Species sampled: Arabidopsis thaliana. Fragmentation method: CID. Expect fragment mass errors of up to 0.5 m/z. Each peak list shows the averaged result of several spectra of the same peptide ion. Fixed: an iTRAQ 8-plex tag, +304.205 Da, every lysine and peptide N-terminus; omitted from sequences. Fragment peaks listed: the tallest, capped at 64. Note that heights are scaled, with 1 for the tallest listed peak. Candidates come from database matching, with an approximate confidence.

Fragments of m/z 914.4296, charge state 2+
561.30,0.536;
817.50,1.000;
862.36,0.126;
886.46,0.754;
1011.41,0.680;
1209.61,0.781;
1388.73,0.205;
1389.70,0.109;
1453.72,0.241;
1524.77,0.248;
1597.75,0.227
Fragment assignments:
817.50  b6
886.46  b7-H2O
1011.41  y9
1209.61  y11
1453.72  a12
Assignment: AGADVVSPSDMM(ox)DGR
P(correct): 40%
Other candidates: AGADVVSPSDM(ox)MDGR, probability 20%